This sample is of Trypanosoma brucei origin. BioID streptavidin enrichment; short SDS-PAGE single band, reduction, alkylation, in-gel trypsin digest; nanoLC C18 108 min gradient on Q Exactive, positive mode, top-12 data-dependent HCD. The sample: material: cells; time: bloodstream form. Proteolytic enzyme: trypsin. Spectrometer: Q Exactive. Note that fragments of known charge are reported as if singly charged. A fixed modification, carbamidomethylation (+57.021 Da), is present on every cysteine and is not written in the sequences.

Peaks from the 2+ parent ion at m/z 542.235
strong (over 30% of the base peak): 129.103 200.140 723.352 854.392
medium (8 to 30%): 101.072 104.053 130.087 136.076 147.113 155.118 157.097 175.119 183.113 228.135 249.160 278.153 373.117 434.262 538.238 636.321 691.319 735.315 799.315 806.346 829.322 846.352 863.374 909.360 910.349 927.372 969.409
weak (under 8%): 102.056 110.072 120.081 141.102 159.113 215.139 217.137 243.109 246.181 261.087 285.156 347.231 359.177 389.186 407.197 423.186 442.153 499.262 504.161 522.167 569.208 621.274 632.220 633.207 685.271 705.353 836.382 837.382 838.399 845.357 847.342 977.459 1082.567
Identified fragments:
y1 +K 147.113
y2 +M 278.153
y3 +E 407.197
y4 +M 538.238
y5 +M(+15.99) 685.271
y6 +N 799.315
y7 +Q 927.372
b2 +GV 157.097
b3 +Q 285.156
y1-NH3 130.087
y3-H2O 389.186
y5-CH4SO 621.274
y6-CH4SO 735.315
y7-CH4SO 863.374
y7-H2O 909.360
y7-NH3 910.349
a2 129.103
internal-NM(+15.99)ME 522.167
immonium Q 101.072
immonium E 102.056
immonium M 104.053
Proposed sequence: GVQNM(+15.99)MEMK, 0.95
PTMs: oxidation on M5 | Theoretical neutral mass: 1082.4559 Da | Explained intensity: 40% | Bond coverage: 7 of 8 | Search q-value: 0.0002 | Taxon: Trypanosoma brucei | Residues the ladder does not order: G1-V2